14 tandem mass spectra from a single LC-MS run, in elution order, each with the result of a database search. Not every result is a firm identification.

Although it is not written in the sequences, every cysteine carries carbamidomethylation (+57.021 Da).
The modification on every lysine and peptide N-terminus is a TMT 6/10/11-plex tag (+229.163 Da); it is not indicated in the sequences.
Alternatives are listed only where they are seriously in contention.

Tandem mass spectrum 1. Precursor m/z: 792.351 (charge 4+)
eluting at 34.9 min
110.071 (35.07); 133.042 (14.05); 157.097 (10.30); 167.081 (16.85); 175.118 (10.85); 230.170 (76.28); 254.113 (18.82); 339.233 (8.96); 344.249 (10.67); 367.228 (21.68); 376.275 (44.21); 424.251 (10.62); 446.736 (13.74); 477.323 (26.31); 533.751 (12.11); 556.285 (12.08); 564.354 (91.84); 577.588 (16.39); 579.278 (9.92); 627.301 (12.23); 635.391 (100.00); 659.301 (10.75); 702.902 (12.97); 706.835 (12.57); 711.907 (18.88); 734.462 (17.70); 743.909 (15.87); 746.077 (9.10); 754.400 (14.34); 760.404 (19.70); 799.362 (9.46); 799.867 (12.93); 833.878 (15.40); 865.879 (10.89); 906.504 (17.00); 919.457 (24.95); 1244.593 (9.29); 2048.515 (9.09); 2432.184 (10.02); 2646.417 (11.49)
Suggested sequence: HGPSSSHM[Oxidation]HNT[Phospho]GADSPSCSN[Deamidated]GVASTK at M+1, probability 0.65; HGPSSSHM[Oxidation]HNTGADS[Phospho]PSCSNGVASTK at M+2, probability 0.20
Annotated peaks (first sequence):
ion	m/z
imm. H	110.071
imm. C(cam)	133.042
int GV	157.097
whole tag	230.170
a1	339.233
b1	367.228
y1	376.275
b2	424.251
y2	477.323
b8++	533.751
y3	564.354
y4	635.391
b10++	659.301
y5	734.462
b15-H3PO4++	865.879
y7	906.504
b7	919.457

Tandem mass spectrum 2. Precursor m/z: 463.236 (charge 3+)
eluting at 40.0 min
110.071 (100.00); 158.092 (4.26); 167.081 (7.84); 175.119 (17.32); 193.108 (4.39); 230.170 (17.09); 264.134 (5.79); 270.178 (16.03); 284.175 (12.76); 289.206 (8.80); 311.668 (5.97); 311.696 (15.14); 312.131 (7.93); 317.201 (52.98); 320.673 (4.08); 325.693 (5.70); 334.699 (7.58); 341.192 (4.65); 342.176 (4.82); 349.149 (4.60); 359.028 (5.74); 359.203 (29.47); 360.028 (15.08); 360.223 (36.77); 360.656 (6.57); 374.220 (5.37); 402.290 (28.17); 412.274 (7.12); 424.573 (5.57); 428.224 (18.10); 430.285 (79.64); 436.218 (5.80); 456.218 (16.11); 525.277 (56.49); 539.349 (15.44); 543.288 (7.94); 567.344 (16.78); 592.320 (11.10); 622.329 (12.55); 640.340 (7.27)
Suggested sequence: SLHTPPS[Phospho]PSR, probability 0.60; SLHT[Phospho]PPSPSR, probability 0.40
The site of the modification is ambiguous.
Annotated peaks (first sequence):
ion	m/z
imm. H	110.071
y1-NH3	158.092
y1	175.119
whole tag	230.170
b3++	284.175
a1	289.206
y6-H3PO4++	311.668
y5++	312.131
b1	317.201
b4-H2O++	325.693
b4++	334.699
y3-H2O	341.192
y3-NH3	342.176
y3	359.203
y6++	360.656
b5-H2O++	374.220
a2	402.290
b2-H2O	412.274
y4-H3PO4	428.224
b2	430.285
y5-H3PO4	525.277
a3	539.349
b3	567.344
y6-H3PO4	622.329

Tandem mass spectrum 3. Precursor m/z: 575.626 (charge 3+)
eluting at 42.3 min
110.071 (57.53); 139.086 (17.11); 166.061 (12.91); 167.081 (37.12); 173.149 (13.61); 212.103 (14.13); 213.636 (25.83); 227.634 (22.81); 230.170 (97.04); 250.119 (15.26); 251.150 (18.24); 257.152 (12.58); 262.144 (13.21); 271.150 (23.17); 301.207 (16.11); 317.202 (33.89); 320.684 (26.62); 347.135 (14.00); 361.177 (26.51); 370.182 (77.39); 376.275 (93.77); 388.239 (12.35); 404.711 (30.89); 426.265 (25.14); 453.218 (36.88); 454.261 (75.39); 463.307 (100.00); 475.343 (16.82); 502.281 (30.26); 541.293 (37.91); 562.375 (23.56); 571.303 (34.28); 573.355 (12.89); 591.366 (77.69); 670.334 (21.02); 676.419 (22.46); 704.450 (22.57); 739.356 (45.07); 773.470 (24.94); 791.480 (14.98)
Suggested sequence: SHSES[Phospho]PSLQSK, probability 0.99
Annotated peaks:
ion	m/z
imm. H	110.071
b2++	227.634
whole tag	230.170
b3-H2O++	262.144
b3++	271.150
b1	317.202
b5-H3PO4++	370.182
y1	376.275
a2	426.265
b2	454.261
y2	463.307
b3	541.293
y3-H2O	573.355
y3	591.366
b4	670.334
y4	704.450
b5-H3PO4	739.356
y5-H2O	773.470
y5	791.480

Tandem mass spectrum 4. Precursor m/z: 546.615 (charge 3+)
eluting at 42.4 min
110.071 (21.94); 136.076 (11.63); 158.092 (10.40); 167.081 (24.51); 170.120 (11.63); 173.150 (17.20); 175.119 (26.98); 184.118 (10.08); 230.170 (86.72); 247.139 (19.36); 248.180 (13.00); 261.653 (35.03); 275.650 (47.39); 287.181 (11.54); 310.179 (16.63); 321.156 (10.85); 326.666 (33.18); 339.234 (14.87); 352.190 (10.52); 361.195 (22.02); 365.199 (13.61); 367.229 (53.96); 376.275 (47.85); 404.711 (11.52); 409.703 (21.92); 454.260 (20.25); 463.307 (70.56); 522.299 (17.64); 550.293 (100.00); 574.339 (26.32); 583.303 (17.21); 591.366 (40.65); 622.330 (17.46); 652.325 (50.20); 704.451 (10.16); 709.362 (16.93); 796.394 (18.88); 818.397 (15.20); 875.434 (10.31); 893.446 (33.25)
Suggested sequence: HSES[Phospho]PSLQSK, probability 0.99
Annotated peaks:
ion	m/z
imm. H	110.071
b1++	184.118
whole tag	230.170
y3-H2O++	287.181
b4-H3PO4++	326.666
a1	339.234
b1	367.229
y1	376.275
b2	454.260
y2	463.307
y3-NH3	574.339
b3	583.303
y3	591.366
b4-H3PO4	652.325
y4	704.451

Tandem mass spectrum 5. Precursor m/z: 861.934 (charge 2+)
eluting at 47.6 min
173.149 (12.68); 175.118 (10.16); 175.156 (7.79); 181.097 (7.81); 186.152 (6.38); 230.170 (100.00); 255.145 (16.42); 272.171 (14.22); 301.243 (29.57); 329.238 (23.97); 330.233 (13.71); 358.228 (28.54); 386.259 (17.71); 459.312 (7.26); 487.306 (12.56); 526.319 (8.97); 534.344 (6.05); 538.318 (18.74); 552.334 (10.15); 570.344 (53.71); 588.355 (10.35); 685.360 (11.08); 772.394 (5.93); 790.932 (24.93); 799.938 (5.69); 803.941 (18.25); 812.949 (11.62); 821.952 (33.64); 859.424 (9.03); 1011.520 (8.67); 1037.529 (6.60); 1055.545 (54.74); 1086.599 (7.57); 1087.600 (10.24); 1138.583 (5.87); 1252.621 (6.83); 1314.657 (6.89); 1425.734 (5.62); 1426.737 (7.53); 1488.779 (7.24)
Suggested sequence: VGTT[Phospho]PVSSPSQTPR, probability 0.98
Annotated peaks:
ion	m/z
y1	175.118
whole tag	230.170
y2-NH3	255.145
y2	272.171
a1	301.243
b1	329.238
b2	386.259
a3	459.312
b3	487.306
b4-H3PO4	570.344
y6	685.360
y7	772.394
parent-H3PO4++	812.949
y8	859.424
y10-H2O	1037.529
y10	1055.545
y11-H3PO4	1138.583

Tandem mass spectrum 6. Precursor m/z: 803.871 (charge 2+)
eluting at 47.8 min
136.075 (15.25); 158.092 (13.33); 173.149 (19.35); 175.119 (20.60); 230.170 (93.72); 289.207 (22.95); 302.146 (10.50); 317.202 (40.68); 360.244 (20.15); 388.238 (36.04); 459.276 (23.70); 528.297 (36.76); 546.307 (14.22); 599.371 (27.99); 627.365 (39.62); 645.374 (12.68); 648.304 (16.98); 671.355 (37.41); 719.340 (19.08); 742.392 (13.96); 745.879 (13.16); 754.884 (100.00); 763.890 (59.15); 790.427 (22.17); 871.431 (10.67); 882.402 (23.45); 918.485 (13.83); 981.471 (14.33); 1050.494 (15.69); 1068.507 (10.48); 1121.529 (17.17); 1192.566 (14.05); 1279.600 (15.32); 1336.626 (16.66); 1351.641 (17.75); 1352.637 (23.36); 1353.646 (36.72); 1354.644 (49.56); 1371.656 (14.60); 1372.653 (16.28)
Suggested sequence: SAAS[Phospho]VYAGAGGSGSR, probability 0.99
Annotated peaks:
ion	m/z
imm. Y	136.075
y1-NH3	158.092
y1	175.119
whole tag	230.170
a1	289.207
y3-NH3	302.146
b1	317.202
a2	360.244
b2	388.238
b3	459.276
b4-H3PO4	528.297
b5-H3PO4	627.365
y8	648.304
y9	719.340
parent-H3PO4++	754.884
b6-H3PO4	790.427
y10	882.402
b8-H3PO4	918.485
y11	981.471
y12-H3PO4	1050.494
y13-H3PO4	1121.529
y14-H3PO4	1192.566

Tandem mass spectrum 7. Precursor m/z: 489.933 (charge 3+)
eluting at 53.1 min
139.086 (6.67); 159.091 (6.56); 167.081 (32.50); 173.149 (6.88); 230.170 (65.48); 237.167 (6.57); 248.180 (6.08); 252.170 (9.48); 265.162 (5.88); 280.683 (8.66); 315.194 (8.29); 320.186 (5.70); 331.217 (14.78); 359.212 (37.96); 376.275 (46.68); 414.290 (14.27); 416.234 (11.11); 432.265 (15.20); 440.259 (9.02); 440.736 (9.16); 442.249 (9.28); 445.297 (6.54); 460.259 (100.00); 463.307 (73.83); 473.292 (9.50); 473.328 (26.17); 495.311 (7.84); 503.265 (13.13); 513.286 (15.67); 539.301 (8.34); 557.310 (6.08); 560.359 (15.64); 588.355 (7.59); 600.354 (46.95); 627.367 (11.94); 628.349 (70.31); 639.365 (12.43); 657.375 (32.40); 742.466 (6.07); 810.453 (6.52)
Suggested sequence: ETPAIS[Phospho]PSK, probability 0.99
Annotated peaks:
ion	m/z
whole tag	230.170
y3++	280.683
y4-H3PO4++	315.194
a1	331.217
b1	359.212
y1	376.275
a2	432.265
b2-H2O	442.249
y2-H2O	445.297
b2	460.259
y2	463.307
b3-H2O	539.301
b3	557.310
y3	560.359
a4	600.354
b4	628.349
y5-H3PO4	742.466
b6-H3PO4	810.453

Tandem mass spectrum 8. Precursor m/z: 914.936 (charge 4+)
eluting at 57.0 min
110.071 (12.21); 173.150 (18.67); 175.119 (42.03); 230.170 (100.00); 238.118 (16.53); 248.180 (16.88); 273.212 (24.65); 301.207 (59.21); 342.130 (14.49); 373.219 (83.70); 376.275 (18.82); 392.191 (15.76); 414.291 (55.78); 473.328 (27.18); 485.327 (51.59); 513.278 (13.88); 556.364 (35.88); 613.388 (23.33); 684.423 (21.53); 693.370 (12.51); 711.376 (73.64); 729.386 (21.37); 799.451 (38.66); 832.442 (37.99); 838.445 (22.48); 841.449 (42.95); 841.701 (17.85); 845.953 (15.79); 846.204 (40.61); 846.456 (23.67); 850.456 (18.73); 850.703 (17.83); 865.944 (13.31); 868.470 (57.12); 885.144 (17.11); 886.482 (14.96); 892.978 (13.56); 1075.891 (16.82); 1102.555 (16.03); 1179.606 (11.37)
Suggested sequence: ALAAGADSPKTEEARPS[Phospho]PAPGPGT[Phospho]PTGT[Phospho]PTR, probability 0.65; ALAAGADSPKT[Phospho]EEARPSPAPGPGT[Phospho]PTGT[Phospho]PTR, probability 0.05; ALAAGADSPKT[Phospho]EEARPS[Phospho]PAPGPGTPTGT[Phospho]PTR, probability 0.05
The site of the modification is ambiguous.
Annotated peaks (first sequence):
ion	m/z
y1	175.119
whole tag	230.170
a1	273.212
b1	301.207
y3	373.219
b2	414.291
b3	485.327
y5-H3PO4	513.278
b4	556.364
b5	613.388
b6	684.423
y7-H3PO4	711.376
b7	799.451
b8-H2O	868.470
b8	886.482

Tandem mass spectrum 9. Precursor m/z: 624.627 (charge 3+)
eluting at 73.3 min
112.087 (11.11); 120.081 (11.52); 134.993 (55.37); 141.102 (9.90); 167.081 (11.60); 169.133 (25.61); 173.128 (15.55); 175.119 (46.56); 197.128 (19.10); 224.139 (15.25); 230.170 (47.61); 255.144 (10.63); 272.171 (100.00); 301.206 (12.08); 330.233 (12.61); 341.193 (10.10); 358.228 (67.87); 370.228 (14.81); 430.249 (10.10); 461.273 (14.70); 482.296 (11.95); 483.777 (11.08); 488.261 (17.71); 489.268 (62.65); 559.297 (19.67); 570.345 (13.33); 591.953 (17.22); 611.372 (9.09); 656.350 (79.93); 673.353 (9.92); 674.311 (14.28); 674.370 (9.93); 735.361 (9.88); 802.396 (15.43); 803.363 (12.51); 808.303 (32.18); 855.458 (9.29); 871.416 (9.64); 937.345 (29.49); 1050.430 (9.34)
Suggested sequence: QMPSESLDPAFS[Phospho]PR at M+1, probability 0.95
Annotated peaks:
ion	m/z
imm. R-NH3	112.087
imm. F	120.081
y1	175.119
whole tag	230.170
y2-NH3	255.144
y2	272.171
a1	330.233
y3-H3PO4	341.193
b1	358.228
a2	461.273
y4-H3PO4	488.261
b2	489.268
y5-H3PO4	559.297
y6-H3PO4	656.350
b4	673.353
b5	802.396
b6-H2O	871.416

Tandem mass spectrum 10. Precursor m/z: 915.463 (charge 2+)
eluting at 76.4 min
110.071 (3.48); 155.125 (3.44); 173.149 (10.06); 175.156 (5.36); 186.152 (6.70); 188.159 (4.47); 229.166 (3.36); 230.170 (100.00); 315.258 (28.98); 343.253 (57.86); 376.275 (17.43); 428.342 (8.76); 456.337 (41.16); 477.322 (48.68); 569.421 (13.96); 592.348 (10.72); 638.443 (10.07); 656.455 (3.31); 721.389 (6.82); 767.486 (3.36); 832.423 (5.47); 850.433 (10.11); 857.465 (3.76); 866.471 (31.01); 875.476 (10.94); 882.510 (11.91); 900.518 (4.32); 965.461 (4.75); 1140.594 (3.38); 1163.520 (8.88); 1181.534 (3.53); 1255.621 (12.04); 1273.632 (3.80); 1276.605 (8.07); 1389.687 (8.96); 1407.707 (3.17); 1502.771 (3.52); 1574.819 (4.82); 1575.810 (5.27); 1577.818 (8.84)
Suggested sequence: LLLS[Phospho]EDEEDTK, probability 0.99
Annotated peaks:
ion	m/z
whole tag	230.170
a1	315.258
b1	343.253
y1	376.275
a2	428.342
b2	456.337
y2	477.322
b3	569.421
y3	592.348
b4-H3PO4	638.443
y4	721.389
b5-H3PO4	767.486
y5-H2O	832.423
y5	850.433
parent-H3PO4++	866.471
b6-H3PO4	882.510
y6	965.461
b8-H3PO4	1140.594
y8-H3PO4	1163.520
b9-H3PO4	1255.621
y9-H3PO4	1276.605
y10-H3PO4	1389.687

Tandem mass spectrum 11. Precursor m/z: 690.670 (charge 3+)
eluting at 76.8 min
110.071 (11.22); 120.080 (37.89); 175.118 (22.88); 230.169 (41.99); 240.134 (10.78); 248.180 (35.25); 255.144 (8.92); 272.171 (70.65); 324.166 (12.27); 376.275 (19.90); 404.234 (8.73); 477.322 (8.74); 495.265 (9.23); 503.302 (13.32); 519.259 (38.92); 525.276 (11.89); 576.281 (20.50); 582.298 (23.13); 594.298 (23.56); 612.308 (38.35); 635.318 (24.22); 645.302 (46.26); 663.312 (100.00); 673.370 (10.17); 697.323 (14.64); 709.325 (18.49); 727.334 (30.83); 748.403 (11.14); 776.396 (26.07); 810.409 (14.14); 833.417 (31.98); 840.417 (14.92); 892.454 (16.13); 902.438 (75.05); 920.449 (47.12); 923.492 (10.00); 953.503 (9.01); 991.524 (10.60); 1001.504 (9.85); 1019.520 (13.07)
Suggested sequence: SSDGSLGSVLLDSPSS[Phospho]PR, probability 0.80; SSDGSLGSVLLDSPS[Phospho]SPR, probability 0.10; SSDGSLGSVLLDS[Phospho]PSSPR, probability 0.10
The site of the modification is ambiguous.
Annotated peaks (first sequence):
ion	m/z
y1	175.118
whole tag	230.169
y2-NH3	255.144
y2	272.171
b2	404.234
b3	519.259
y5-H3PO4	525.276
b4	576.281
y6-H3PO4	612.308
a5	635.318
b5-H2O	645.302
b5	663.312
y7-H3PO4	727.334
a6	748.403
b6	776.396
b7	833.417
y8-H3PO4	840.417
a8	892.454
b8-H2O	902.438
b8	920.449
y9-H3PO4	953.503
a9	991.524
b9-H2O	1001.504
b9	1019.520

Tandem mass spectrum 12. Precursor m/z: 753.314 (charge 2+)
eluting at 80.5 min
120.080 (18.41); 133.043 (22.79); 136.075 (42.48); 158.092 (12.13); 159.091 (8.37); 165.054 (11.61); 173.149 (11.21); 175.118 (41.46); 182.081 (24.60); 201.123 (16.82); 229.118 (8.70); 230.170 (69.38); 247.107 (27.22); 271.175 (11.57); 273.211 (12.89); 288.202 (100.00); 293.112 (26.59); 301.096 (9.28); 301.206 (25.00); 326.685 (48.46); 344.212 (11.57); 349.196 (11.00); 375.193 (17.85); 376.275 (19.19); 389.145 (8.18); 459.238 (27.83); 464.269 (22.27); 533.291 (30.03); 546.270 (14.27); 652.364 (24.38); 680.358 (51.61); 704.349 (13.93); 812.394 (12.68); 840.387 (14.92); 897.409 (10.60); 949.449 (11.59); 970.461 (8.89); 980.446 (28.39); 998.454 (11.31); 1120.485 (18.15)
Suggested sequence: AYS[Phospho]FCGTVEY, probability 0.75
Annotated peaks:
ion	m/z
imm. F	120.080
imm. C(cam)	133.043
imm. Y	136.075
y1	182.081
whole tag	230.170
a1	273.211
y2-H2O	293.112
b1	301.206
b2	464.269
b3-H3PO4	533.291
b4-H3PO4	680.358
b5-H3PO4	840.387
b6-H3PO4	897.409
b7-H3PO4	998.454

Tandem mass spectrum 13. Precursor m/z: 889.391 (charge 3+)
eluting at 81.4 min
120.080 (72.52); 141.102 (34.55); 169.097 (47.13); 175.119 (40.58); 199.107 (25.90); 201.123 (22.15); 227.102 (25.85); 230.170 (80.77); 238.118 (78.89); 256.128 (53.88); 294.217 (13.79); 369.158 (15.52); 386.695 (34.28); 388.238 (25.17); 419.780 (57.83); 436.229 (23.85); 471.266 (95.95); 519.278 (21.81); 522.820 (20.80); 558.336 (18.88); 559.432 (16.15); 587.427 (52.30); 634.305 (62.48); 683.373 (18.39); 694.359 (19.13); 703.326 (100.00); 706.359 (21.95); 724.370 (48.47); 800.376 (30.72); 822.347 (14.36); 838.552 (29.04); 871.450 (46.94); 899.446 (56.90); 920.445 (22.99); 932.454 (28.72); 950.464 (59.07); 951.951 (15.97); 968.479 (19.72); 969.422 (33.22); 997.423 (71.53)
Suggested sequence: SAMDS[Phospho]PVPASM[Oxidation]FAPEPSS[Phospho]PGAAR at M+1, probability 0.75; SAMDS[Phospho]PVPASM[Oxidation]FAPEPS[Phospho]SPGAAR at M+1, probability 0.15
The site of the modification is ambiguous.
Annotated peaks (first sequence):
ion	m/z
imm. F	120.080
int PA-CO	141.102
int PA	169.097
y1	175.119
int PE-CO	199.107
int PE	227.102
whole tag	230.170
int PAS-H2O	238.118
int PAS	256.128
b2	388.238
y5	471.266
b3	519.278
b4	634.305
b5-H3PO4	703.326
y8-H3PO4	724.370
b6-H3PO4	800.376
y8	822.347
b7-H3PO4	899.446
y10-H3PO4	950.464
a7	969.422
b7	997.423

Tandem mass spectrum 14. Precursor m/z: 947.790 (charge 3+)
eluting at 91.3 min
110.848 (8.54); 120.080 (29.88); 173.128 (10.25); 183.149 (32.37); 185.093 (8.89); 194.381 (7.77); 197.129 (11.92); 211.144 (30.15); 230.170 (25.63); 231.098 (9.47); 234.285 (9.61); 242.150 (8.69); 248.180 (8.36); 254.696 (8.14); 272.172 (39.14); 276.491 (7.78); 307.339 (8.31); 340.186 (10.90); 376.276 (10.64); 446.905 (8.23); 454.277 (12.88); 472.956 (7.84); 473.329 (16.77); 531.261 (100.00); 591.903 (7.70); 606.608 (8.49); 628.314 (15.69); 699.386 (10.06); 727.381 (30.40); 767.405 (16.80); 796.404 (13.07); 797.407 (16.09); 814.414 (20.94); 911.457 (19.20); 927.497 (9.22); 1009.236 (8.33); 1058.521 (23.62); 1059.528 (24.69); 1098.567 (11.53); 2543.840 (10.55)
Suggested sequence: EGDPVSLSTPLETEFGSPSELS[Phospho]PR at M+1, probability 0.90
Annotated peaks:
ion	m/z
imm. F	120.080
int PL-CO	183.149
int SP	185.093
int PV	197.129
int PL	211.144
whole tag	230.170
int ET	231.098
y2	272.172
int PLE	340.186
y4-H3PO4	454.277
b3	531.261
b4	628.314
a5	699.386
b5	727.381
y7-H3PO4	767.405
b6-H2O	796.404
b6-H2O 13C	797.407
b6	814.414
y9-H3PO4	911.457
b7	927.497
y10-H3PO4	1058.521
y10-H3PO4 13C	1059.528

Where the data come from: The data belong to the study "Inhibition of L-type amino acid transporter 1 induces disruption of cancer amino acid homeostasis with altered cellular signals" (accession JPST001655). The material is from Homo sapiens. Phosphoproteomics of three human biliary tract cancer cell lines treated briefly with the LAT1 inhibitor JPH203 versus untreated controls. Cells were treated for 15 or 30 minutes to find immediate phosphorylation signaling changes. Experimental condition: material: biliary tract cancer cells; strain: KKU-100; time: 15 min; extract: Fe(III)-IMAC phosphopeptide enrichment. Proteolysis was carried out with trypsin. Mass spectrometer: Q Exactive.